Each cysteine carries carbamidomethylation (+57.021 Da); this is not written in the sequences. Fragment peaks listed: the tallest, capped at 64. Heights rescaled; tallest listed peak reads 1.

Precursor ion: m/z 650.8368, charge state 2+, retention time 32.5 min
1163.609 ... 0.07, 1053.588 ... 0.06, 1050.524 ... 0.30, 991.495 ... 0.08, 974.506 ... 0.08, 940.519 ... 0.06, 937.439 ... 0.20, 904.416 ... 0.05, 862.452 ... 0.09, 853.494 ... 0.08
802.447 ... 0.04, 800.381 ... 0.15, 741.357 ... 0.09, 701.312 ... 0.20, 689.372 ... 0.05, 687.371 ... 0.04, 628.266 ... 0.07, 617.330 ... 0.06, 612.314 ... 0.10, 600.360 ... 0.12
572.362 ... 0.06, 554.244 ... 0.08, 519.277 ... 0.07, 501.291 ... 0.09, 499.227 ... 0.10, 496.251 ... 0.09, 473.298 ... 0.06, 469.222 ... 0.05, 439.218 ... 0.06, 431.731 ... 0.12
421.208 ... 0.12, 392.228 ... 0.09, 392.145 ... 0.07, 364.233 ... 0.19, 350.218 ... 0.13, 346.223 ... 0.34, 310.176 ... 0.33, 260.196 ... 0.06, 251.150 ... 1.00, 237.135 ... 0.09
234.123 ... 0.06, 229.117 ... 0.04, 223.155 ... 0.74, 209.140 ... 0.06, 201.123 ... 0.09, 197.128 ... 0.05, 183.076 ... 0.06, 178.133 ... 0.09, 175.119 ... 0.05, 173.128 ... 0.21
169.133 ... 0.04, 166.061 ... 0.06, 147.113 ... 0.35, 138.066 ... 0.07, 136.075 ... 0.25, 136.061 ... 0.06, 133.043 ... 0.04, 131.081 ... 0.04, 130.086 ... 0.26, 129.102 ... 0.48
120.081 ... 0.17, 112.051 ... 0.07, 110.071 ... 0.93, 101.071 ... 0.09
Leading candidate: HLLHVFDEYK
Assignment confidence: high, 99%
PTMs: none; Calculated mass: 1299.6612 Da; Mass error: -1.6 ppm; Intensity explained: 78%; Source protein: Annexin A4 (ANXA4, P09525); Protein positions: 204-213
Fragment annotation:
* 110.071 = H immonium
* 120.081 = F immonium
* 129.102 = y1-H2O
* 130.086 = y1-NH3
* 136.075 = Y immonium
* 147.113 = y1
* 209.140 = internal HV-CO
* 223.155 = a2
* 237.135 = internal HV
* 251.150 = b2
* 310.176 = y2
* 346.223 = b3-H2O
* 350.218 = internal LHV
* 364.233 = b3
* 392.145 = internal FDE
* 421.208 = y3-H2O
* 431.731 = b7++
* 439.218 = y3
* 469.222 = y7++
* 473.298 = a4
* 496.251 = b8++
* 499.227 = internal HVFD
* 501.291 = b4
* 554.244 = y4
* 572.362 = a5
* 600.360 = b5
* 701.312 = y5
* 800.381 = y6
* 862.452 = b7
* 937.439 = y7
* 991.495 = b8
* 1050.524 = y8
* 1163.609 = y9

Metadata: Sample source (organism): Homo sapiens. Experimental condition: run type: fraction series; strain: HCCLM3; material: cells; health: hepatocellular carcinoma; method: Q Exactive, data-dependent LC-MS/MS. Fragmented using HCD.